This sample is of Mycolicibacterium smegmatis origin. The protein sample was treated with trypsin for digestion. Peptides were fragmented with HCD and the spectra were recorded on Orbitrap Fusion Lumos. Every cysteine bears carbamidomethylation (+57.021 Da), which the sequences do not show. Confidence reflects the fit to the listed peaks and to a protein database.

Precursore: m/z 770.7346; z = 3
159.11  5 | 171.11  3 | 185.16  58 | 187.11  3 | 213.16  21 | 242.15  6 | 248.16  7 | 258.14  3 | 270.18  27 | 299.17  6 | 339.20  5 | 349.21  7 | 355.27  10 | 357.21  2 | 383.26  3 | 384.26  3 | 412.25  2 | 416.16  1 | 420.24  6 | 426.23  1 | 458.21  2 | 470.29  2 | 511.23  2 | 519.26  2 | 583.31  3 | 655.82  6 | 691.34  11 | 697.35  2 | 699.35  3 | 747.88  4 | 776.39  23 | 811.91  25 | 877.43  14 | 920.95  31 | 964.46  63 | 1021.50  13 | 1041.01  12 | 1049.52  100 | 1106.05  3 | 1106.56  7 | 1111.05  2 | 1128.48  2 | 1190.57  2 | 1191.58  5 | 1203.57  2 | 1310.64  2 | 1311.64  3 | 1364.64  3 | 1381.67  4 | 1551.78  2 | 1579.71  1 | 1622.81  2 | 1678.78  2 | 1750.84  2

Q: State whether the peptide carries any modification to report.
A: No modification to report.

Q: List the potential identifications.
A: VIGLSSMAGIAGNRGQTNYATTK
Certainty: 0.99

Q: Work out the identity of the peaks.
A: 171.11 int IG, 185.16 a2, 213.16 b2, 242.15 int AGI, 248.16 y2, 258.14 int GLS, 270.18 b3, 299.17 int GIAG, 349.21 y3, 355.27 a4, 383.26 b4, 420.24 y4, 470.29 b5, 583.31 y5, 655.82 y12 2+, 691.34 y13 2+, 697.35 y6, 747.88 y14 2+, 776.39 y15 2+, 811.91 y16 2+, 877.43 y17 2+, 920.95 y18 2+, 964.46 y19 2+, 1041.01 y21-NH3 2+, 1049.52 y21 2+, 1106.05 y22 2+, 1310.64 y12, 1311.64 y12 13C, 1364.64 y13-NH3, 1381.67 y13, 1551.78 y15, 1622.81 y16

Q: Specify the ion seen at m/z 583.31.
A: At m/z 583.31: y5, corresponding to the last 5 residues (YATTK), charge 1+.

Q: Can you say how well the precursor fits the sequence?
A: The deviation from the calculated m/z of 770.7339 is +0.9 ppm.

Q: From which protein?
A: 3-oxoacyl-acyl-carrier protein reductase FabG4 (fabG4, I7G1P3), residues 338 to 360.

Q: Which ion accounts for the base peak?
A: m/z 1049.52 = y21 2+; the last 21 residues (GLSSMAGIAGNRGQTNYATTK), charge 2+.